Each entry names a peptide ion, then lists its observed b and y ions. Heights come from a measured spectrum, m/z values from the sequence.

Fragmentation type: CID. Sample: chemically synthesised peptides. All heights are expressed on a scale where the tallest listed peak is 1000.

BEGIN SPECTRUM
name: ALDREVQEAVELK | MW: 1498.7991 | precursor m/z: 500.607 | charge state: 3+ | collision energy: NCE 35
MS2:
m/z 147.113 (5) y(1)
m/z 185.128 (68) b(2)
m/z 195.123 (1) y(3)++
m/z 244.658 (3) y(4)++
m/z 260.197 (91) y(2)
m/z 280.176 (5) y(5)++
m/z 293.153 (8) b(5)++
m/z 300.155 (13) b(3)
m/z 342.687 (101) b(6)++
m/z 344.697 (21) y(6)++
m/z 389.239 (72) y(3)
m/z 406.717 (375) b(7)++
m/z 408.727 (105) y(7)++
m/z 456.257 (14) b(4)
m/z 458.261 (35) y(8)++
m/z 471.238 (287) b(8)++
m/z 488.308 (230) y(4)
m/z 506.757 (28) b(9)++
m/z 522.782 (1) y(9)++
m/z 556.291 (69) b(10)++
m/z 559.345 (211) y(5)
m/z 585.299 (44) b(5)
m/z 600.833 (44) y(10)++
m/z 620.812 (83) b(11)++
m/z 658.346 (1000) y(11)++
m/z 677.354 (12) b(12)++
m/z 684.367 (152) b(6)
m/z 688.388 (397) y(6)
m/z 714.888 (28) y(12)++
m/z 812.426 (52) b(7)
m/z 816.446 (111) y(7)
m/z 915.515 (3) y(8)
m/z 941.469 (11) b(8)
m/z 1012.506 (11) b(9)
m/z 1044.557 (1) y(9)
m/z 1111.574 (1) b(10)
m/z 1240.617 (2) b(11)
END SPECTRUM

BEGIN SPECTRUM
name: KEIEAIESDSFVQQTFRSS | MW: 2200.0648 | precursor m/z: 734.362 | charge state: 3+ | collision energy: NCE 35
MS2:
m/z 258.145 (6) b(2)
m/z 286.158 (9) b(5)++
m/z 299.153 (9) y(5)++
m/z 349.183 (67) y(3)
m/z 363.182 (27) y(6)++
m/z 371.229 (24) b(3)
m/z 407.221 (7) b(7)++
m/z 427.212 (37) y(7)++
m/z 476.746 (25) y(8)++
m/z 496.251 (122) y(4)
m/z 500.271 (64) b(4)
m/z 508.251 (15) b(9)++
m/z 550.280 (17) y(9)++
m/z 551.767 (54) b(10)++
m/z 571.309 (35) b(5)
m/z 597.299 (114) y(5)
m/z 625.301 (267) b(11)++
m/z 651.310 (22) y(11)++
m/z 674.835 (139) b(12)++
m/z 684.393 (192) b(6)
m/z 694.826 (69) y(12)++
m/z 725.358 (618) y(6)
m/z 738.864 (23) b(13)++
m/z 759.347 (53) y(13)++
m/z 802.894 (161) b(14)++
m/z 813.435 (60) b(7)
m/z 815.889 (23) y(14)++
m/z 851.408 (32) y(15)++
m/z 853.416 (277) y(7)
m/z 853.418 (277) b(15)++
m/z 900.467 (37) b(8)
m/z 926.952 (98) b(16)++
m/z 952.485 (34) y(8)
m/z 972.471 (35) y(17)++
m/z 1005.002 (1000) b(17)++
m/z 1015.494 (34) b(9)
m/z 1048.518 (94) b(18)++
m/z 1099.553 (14) y(9)
m/z 1102.526 (25) b(10)
m/z 1186.585 (4) y(10)
m/z 1249.595 (49) b(11)
m/z 1348.663 (37) b(12)
m/z 1388.644 (1) y(12)
m/z 1476.722 (8) b(13)
m/z 1604.780 (1) b(14)
END SPECTRUM

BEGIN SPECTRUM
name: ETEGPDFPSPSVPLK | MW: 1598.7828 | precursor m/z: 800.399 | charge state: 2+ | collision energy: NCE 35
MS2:
m/z 231.098 (2) b(2)
m/z 260.197 (8) y(2)
m/z 357.250 (463) y(3)
m/z 360.140 (20) b(3)
m/z 364.221 (1) y(7)++
m/z 417.162 (22) b(4)
m/z 456.318 (27) y(4)
m/z 486.282 (6) y(9)++
m/z 514.214 (2) b(5)
m/z 543.350 (11) y(5)
m/z 592.322 (53) y(11)++
m/z 620.832 (96) y(12)++
m/z 629.241 (42) b(6)
m/z 640.403 (219) y(6)
m/z 685.354 (160) y(13)++
m/z 727.435 (53) y(7)
m/z 735.877 (28) y(14)++
m/z 776.310 (216) b(7)
m/z 824.488 (1000) y(8)
m/z 873.362 (6) b(8)
m/z 960.395 (60) b(9)
m/z 971.556 (197) y(9)
m/z 1057.447 (4) b(10)
m/z 1086.583 (15) y(10)
m/z 1144.479 (10) b(11)
m/z 1183.636 (131) y(11)
m/z 1240.657 (114) y(12)
m/z 1243.548 (318) b(12)
m/z 1340.600 (1) b(13)
m/z 1369.700 (14) y(13)
m/z 1453.685 (18) b(14)
END SPECTRUM